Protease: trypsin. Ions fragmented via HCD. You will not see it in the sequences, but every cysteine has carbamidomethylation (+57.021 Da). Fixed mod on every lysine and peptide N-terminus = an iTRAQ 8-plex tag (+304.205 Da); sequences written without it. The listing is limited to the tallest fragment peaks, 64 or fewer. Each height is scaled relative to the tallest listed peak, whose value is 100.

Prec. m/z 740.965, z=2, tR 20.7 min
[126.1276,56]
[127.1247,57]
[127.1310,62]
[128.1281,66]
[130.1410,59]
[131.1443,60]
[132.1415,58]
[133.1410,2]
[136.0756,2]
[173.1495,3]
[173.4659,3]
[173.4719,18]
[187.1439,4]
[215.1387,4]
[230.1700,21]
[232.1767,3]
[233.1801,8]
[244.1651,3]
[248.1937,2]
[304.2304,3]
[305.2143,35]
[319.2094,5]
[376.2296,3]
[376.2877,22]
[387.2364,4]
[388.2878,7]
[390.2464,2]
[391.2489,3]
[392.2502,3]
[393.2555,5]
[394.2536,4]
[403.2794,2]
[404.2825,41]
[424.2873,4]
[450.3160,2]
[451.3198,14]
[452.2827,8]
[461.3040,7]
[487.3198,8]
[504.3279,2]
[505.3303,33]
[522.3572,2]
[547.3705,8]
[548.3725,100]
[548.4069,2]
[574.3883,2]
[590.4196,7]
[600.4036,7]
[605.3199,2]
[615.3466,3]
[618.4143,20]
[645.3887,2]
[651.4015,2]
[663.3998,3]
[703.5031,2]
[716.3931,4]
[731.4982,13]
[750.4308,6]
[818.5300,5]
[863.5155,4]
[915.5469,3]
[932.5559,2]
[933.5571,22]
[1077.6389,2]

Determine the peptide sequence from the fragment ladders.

Given a precursor m/z of 740.965 and a charge of 2+, the neutral mass equals 1479.915 Da.

y ladder (C-terminus first), start = water + proton (19.018):
y1 451.3198: +432.3020 = K(+304.21)
y2 548.3725: +97.0527 = P
y3 663.3998: +115.0273 = D
y4 750.4308: +87.0310 = S
y5 863.5155: +113.0847 = L/I
y7 1077.6389: +214.1234 = maybe L/I + T; order not shown
From the final y ion to the full peptide (MH+): 403.28 = V with the terminal +304.21

Series: b; read from: N-terminus; start: a proton (1.007):
b1 404.2825: +403.2752 = V with the terminal +304.21
b2 505.3303: +101.0478 = T
b3 618.4143: +113.0840 = L/I
b4 731.4982: +113.0839 = L/I
b5 818.5300: +87.0318 = S
b6 933.5571: +115.0271 = D
The gap from the last b ion to the whole peptide (MH+, less water) is 529.36, which corresponds to maybe K(+304.21) + P; order not shown

Spectrum assigned to VTILSDPK (calc. 1479.912 Da). Telling L from I takes more than these masses.

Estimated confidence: 99%
Peak annotations:
- 305.2143: tag ion
- 376.2877: a1
- 404.2825: b1
- 451.3198: y1
- 487.3198: b2-H2O
- 505.3303: b2
- 548.3725: y2
- 590.4196: a3
- 600.4036: b3-H2O
- 618.4143: b3
- 645.3887: y3-H2O
- 663.3998: y3
- 703.5031: a4
- 731.4982: b4
- 750.4308: y4
- 818.5300: b5
- 863.5155: y5
- 915.5469: b6-H2O
- 933.5571: b6
- 1077.6389: y7